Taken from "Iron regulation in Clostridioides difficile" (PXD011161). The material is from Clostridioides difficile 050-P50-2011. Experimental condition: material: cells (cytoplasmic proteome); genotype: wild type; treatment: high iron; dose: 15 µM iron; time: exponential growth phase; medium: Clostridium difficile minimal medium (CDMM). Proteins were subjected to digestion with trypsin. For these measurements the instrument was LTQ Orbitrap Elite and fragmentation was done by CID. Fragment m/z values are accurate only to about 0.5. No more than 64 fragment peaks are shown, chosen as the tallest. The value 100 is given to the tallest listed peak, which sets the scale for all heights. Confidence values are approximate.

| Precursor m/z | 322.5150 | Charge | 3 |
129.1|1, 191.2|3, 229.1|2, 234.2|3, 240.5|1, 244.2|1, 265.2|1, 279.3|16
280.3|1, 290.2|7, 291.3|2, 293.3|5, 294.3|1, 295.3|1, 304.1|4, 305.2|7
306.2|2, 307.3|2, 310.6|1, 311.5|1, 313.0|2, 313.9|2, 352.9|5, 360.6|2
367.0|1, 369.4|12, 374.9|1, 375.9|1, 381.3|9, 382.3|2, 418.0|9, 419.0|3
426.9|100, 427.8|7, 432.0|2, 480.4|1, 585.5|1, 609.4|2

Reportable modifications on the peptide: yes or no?
None to report.

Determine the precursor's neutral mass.
964.523 Da. Working: subtract the proton mass 1.00728 from the m/z, then multiply by 3.

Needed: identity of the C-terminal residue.
Lysine [K].

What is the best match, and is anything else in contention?
IDKEVFSK
How sure: 0.99

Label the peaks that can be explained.
426.9,y7++
279.3,y7-H2O+++ or y7-NH3+++
369.4,y6++
418.0,y7-H2O++
381.3,y3
305.2,y5++
293.3,b5++
234.2,y2
191.2,y3++
382.3,y3 iso1

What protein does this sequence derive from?
L-cystine uptake protein TcyP (BN1095_620125, A0A069B0L2), residues 451 to 458; number of other genes with the same peptide: 2.

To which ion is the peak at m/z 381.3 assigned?
m/z 381.3, ion y3, the last 3 residues (FSK), charge 1+.

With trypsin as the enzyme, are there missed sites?
missed=1; after K3.